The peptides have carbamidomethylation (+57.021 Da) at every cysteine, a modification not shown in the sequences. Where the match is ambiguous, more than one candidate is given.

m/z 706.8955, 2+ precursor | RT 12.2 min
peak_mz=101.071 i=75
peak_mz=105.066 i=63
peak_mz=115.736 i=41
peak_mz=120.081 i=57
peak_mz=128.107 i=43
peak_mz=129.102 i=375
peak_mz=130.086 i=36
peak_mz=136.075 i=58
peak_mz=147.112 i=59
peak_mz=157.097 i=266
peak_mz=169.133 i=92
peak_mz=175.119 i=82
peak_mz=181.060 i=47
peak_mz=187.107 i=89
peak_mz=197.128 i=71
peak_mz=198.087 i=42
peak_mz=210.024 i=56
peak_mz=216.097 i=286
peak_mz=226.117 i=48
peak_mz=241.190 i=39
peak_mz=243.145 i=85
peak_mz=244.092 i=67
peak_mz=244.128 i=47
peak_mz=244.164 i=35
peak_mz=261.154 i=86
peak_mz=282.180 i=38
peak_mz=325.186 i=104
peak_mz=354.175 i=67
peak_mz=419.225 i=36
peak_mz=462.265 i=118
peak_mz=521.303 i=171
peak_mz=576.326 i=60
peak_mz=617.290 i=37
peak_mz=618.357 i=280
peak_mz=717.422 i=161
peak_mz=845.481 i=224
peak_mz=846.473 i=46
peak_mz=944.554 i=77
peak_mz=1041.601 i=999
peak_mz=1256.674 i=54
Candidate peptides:
1. GVSQPVQVGVSLSR (99%)
Chemical formula: C60H105N19O20
Monoisotopic mass: 1411.7783 Da
Explained intensity: 79%
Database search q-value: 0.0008
Species: Dictyostelium discoideum
Neutral mass: 1411.776 Da
Residues the ladder does not order: G1-V2, G9-V10, S11-S13
Assignments:
peak_mz=101.071 i=75 ion=imm. Q
peak_mz=105.066 i=63 ion=none
peak_mz=115.736 i=41 ion=none
peak_mz=120.081 i=57 ion=none
peak_mz=128.107 i=43 ion=none
peak_mz=129.102 i=375 ion=a2
peak_mz=130.086 i=36 ion=none
peak_mz=136.075 i=58 ion=none
peak_mz=147.112 i=59 ion=none
peak_mz=157.097 i=266 ion=b2
peak_mz=169.133 i=92 ion=PV-CO internal
peak_mz=175.119 i=82 ion=y1
peak_mz=181.060 i=47 ion=none
peak_mz=187.107 i=89 ion=VS internal
peak_mz=197.128 i=71 ion=PV internal
peak_mz=198.087 i=42 ion=SQ-H2O internal
peak_mz=210.024 i=56 ion=none
peak_mz=216.097 i=286 ion=SQ internal
peak_mz=226.117 i=48 ion=b3-H2O
peak_mz=241.190 i=39 ion=none
peak_mz=243.145 i=85 ion=none
peak_mz=244.092 i=67 ion=none
peak_mz=244.128 i=47 ion=b3
peak_mz=244.164 i=35 ion=none
peak_mz=261.154 i=86 ion=none
peak_mz=282.180 i=38 ion=none
peak_mz=325.186 i=104 ion=QPV internal
peak_mz=354.175 i=67 ion=b4-H2O
peak_mz=419.225 i=36 ion=none
peak_mz=462.265 i=118 ion=y4
peak_mz=521.303 i=171 ion=y10++
peak_mz=576.326 i=60 ion=y11-H2O++
peak_mz=617.290 i=37 ion=none
peak_mz=618.357 i=280 ion=y6
peak_mz=717.422 i=161 ion=y7
peak_mz=845.481 i=224 ion=y8
peak_mz=846.473 i=46 ion=none
peak_mz=944.554 i=77 ion=y9
peak_mz=1041.601 i=999 ion=y10
peak_mz=1256.674 i=54 ion=none

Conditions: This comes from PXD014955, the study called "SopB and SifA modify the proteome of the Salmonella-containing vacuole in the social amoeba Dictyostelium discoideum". The study's record names Dictyostelium discoideum and Salmonella enterica subsp. enterica serovar Typhimurium str. 14028S. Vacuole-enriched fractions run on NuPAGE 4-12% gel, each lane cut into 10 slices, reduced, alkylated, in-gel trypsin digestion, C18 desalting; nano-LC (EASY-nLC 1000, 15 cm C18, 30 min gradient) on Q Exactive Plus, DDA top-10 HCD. Sample conditions: fraction: gel slice 5. Enzyme used for proteolysis: trypsin. Peptides were fragmented with HCD.